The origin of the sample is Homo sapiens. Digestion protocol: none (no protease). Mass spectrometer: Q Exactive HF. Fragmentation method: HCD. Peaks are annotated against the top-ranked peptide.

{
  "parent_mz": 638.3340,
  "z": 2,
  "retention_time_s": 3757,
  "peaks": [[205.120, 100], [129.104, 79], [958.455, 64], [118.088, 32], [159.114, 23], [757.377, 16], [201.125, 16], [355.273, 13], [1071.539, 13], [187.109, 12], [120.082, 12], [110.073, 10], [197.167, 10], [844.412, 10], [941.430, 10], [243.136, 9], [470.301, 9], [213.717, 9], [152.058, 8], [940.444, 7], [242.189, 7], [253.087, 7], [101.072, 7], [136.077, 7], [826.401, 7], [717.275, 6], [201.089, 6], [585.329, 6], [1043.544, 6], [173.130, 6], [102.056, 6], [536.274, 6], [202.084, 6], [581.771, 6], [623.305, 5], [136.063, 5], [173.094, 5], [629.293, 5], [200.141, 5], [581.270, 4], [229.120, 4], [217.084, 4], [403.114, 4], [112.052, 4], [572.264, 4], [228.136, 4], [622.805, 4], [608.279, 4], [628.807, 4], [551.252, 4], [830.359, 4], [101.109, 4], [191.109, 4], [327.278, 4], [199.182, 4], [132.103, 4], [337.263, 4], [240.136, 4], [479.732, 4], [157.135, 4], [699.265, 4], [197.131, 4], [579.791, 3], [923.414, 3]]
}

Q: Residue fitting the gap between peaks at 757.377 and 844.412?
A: Gap: 87.035 | Match: serine (S) | Residue mass: 87.032

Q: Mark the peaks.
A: 118.088: y1 | 205.120: y2 | 242.189: b2 | 355.273: b3 | 470.301: b4 | 585.329: b5 | 757.377: b7 | 844.412: b8 | 958.455: b9 | 479.732: b9++ | 1071.539: b10 | 536.274: b10++ | 579.791: b11++ | 187.109: y2-H2O | 337.263: b3-H2O | 826.401: b8-H2O | 940.444: b9-H2O | 941.430: b9-NH3 | 101.109: a1 | 327.278: a3 | 1043.544: a10 | 173.130: internal-LS-CO | 200.141: internal-NL-CO | 201.125: internal-LS | 202.084: internal-SN | 228.136: internal-NL | 229.120: internal-ID | 403.114: internal-DDGD

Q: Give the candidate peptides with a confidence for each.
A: KIIDDGDSNLSV [0.99]

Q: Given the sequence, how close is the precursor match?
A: Error +14.1 ppm vs. calculated m/z 638.3250.

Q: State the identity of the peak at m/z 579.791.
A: m/z 579.791 corresponds to b11++, i.e. the first 11 residues (KIIDDGDSNLS), charge 2+.